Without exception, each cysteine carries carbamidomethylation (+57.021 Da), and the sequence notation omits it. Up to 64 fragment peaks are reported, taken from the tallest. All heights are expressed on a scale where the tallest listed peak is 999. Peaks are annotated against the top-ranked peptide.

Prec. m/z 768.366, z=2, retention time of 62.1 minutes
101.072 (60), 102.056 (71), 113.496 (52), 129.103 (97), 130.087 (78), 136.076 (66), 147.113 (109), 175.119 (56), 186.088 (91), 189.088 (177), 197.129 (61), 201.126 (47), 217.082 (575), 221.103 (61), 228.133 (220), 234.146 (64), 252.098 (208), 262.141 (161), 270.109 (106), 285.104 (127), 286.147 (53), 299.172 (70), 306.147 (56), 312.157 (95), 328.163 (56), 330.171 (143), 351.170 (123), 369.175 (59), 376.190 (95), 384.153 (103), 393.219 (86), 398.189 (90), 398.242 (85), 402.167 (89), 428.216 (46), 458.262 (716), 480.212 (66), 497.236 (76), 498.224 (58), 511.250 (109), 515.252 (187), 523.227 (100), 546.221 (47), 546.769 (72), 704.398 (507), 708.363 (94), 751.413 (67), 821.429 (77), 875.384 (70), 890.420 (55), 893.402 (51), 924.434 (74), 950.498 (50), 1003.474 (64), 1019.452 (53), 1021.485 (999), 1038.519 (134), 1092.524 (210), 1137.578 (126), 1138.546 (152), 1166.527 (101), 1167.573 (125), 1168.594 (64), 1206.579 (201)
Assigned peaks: 147.113 y1 +K, 262.141 y2 +D, 458.262 y4 +PV, 708.363 y6 +SY, 924.434 y8 +SE, 1021.485 y9 +P, 511.250 y9++, 1092.524 y10 +A, 546.769 y10++, 1206.579 y11 +N, 217.082 b2 +SE, 330.171 b3 +I, 515.252 b5 +NA, 129.103 y1-H2O, 130.087 y1-NH3, 1003.474 y9-H2O, 312.157 b3-H2O, 497.236 b5-H2O, 498.224 b5-NH3, 189.088 a2, 186.088 NA internal, 197.129 PV internal, 228.133 IN internal, 299.172 INA internal, 428.216 EINA internal, 102.056 imm E, 136.076 imm Y
Sequence: SEINAPSESYPVDK 99%
Modifications: none
Calculated mass: 1534.7151 Da
Explained intensity: 58%

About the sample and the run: Enzyme used for proteolysis: trypsin. Precursors were fragmented using HCD.